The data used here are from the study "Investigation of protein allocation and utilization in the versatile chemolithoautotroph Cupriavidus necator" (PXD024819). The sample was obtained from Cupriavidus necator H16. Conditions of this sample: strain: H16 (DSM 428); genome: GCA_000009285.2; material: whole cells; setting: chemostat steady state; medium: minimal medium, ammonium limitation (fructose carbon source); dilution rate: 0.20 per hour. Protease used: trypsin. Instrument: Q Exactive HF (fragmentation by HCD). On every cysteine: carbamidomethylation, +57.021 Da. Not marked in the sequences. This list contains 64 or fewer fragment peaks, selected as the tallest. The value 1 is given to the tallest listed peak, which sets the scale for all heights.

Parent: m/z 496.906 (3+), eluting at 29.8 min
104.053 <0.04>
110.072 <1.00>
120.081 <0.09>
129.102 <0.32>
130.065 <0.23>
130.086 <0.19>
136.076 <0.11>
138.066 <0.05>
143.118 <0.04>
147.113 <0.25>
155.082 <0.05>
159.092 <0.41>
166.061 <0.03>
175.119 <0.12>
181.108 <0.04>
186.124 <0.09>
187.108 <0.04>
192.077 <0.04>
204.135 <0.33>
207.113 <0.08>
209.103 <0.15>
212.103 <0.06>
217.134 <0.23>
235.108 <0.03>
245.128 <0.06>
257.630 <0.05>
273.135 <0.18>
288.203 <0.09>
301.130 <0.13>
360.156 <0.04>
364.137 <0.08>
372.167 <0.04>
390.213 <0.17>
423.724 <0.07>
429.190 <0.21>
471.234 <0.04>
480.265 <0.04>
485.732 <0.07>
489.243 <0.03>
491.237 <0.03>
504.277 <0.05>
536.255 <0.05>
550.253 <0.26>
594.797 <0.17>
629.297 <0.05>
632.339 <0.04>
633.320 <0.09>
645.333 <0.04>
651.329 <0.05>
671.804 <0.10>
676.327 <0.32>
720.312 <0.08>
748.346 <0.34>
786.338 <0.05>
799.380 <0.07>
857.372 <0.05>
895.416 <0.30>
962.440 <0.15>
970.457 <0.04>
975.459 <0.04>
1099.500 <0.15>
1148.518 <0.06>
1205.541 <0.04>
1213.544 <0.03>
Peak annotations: 147.113 is y1 +K, 204.135 is y2 +G, 390.213 is y3 +W, 632.339 is y5 +IE, 975.459 is y8 +PMD, 594.797 is y10++ +GR, 676.327 is y11++ +Y, 301.130 is b2 +HY, 257.630 is b4++ +GR, 857.372 is b7 +PMD, 429.190 is b7++, 970.457 is b8 +I, 485.732 is b8++, 1099.500 is b9 +E, 550.253 is b9++, 671.804 is b11++ +WG, 129.102 is y1-H2O, 130.086 is y1-NH3, 186.124 is y2-H2O, 187.108 is y2-NH3, 273.135 is a2, 360.156 is int(MDI), 104.053 is M immonium, 110.072 is H immonium, 136.076 is Y immonium, 159.092 is W immonium
First choice: HYGRPMDIEWGK
ID confidence: 99%
Molecular formula: C67H97N19O18S | Calculated mass: 1487.6980 Da | Intensity explained: 60% | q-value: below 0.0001 | Protein: Phosphoenolpyruvate synthase (ppsA, Q0KA33) | Location: 313-324 | Neutral mass: 1487.696 Da | Residues whose order the peaks leave open: G3-R4, P5-D7